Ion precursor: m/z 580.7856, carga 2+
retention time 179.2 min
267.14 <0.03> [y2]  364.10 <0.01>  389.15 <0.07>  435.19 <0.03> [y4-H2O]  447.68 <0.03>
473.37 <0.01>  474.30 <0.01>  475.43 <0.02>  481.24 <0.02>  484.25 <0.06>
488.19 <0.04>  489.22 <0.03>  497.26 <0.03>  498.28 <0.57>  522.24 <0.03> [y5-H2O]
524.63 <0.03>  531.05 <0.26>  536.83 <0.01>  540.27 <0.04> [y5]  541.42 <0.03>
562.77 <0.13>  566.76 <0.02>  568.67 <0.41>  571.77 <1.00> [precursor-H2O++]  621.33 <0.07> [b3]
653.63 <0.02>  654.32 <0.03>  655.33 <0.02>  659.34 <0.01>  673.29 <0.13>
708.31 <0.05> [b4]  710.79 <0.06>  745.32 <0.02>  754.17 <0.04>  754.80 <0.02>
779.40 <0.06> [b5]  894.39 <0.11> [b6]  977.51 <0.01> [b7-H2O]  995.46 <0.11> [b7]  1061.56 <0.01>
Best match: (tmt)-DYLSADTF
Assignment confidence: near certain, 99%
Molecular formula: C50[13C]4H78N9[15N]O18; Mass error: -2.9 ppm; Matched intensity: 42%; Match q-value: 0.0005; From protein: Endoplasmic reticulum aminopeptidase 1 (Erap1, Q9JJ22); Location: 439-446; Taxon: Rattus norvegicus; Precursor neutral mass: 1159.557 Da; Specificity: one end was not made by the enzyme

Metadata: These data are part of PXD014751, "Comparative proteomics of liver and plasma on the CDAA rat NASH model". Sample origin: Rattus norvegicus. Sample details: strain: Han Wistar (RjHan:WI); time: 12 weeks on diet; diet: CDAA and CSAA animals mixed in one TMT plex. Proteolysis was carried out with trypsin. Instrument: Orbitrap Fusion Lumos; fragmentation: CID. Fragments were measured at unit resolution, so match them within 0.5 m/z.